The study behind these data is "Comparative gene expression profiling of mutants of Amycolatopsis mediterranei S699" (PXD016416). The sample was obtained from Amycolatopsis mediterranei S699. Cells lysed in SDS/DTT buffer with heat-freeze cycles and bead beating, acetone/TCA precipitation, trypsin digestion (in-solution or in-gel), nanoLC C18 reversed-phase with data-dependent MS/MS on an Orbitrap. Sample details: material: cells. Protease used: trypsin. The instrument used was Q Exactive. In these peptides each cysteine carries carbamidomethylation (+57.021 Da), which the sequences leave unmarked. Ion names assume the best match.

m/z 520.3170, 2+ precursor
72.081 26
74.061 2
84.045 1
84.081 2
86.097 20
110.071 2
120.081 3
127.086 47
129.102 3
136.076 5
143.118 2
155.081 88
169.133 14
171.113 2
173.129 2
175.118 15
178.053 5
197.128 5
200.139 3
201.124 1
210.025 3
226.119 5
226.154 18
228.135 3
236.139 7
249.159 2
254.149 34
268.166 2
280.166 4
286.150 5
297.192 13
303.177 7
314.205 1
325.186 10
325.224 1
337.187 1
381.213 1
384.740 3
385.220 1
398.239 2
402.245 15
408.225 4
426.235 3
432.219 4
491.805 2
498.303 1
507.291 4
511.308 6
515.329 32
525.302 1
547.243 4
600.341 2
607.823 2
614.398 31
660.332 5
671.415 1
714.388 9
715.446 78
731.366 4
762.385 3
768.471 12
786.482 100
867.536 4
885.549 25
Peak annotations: 175.118 = y_1 +R, 303.177 = y_2 +Q, 402.245 = y_3 +V, 515.329 = y_4 +L, 614.398 = y_5 +V, 715.446 = y_6 +T, 786.482 = y_7 +A, 885.549 = y_8 +V, 491.805 = y_9++ +P, 155.081 = b_2 +GP, 254.149 = b_3 +V, 325.186 = b_4 +A, 426.235 = b_5 +T, 525.302 = b_6 +V, 286.150 = y_2-NH3, 385.220 = y_3-NH3, 498.303 = y_4-NH3, 768.471 = y_7-H2O, 384.740 = y_7-H2O++, 867.536 = y_8-H2O, 236.139 = b_3-H2O, 408.225 = b_5-H2O, 507.291 = b_6-H2O, 127.086 = a_2, 226.154 = a_3, 297.192 = a_4, 398.239 = a_5, 511.308 = prec-H2O++, 143.118 = internal VA-CO, 169.133 = internal PV-CO, 171.113 = internal VA, 173.129 = internal TV-CO, 197.128 = internal PV, 200.139 = internal VQ-CO, 201.124 = internal TV, 228.135 = internal VQ, 268.166 = internal PVA, 314.205 = internal TVL, 72.081 = imm(V), 74.061 = imm(T), 84.045 = imm(Q-NH3), 86.097 = imm(L/I)
Match: GPVATVLVQR
Match confidence: 99%
PTMs: none; Calculated mass: 1038.6186 Da; Precursor mass error: +0.8 ppm; Share of listed intensity explained: 90%; Backbone bonds with an ion: 9 of 9; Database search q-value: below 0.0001; Protein: Translation initiation factor IF-2 (infB, A0A9R0P2B0); Organism: Amycolatopsis mediterranei; Precursor neutral mass: 1038.619 Da; Stretches of unproven order: none
Looks chimeric with: RAISTANIALDAADR/3 at m/z 519.95, with 432.219 = y_4, 547.243 = y_5, 600.341 = b_6, 660.332 = y_6, 714.388 = b_7, 731.366 = y_7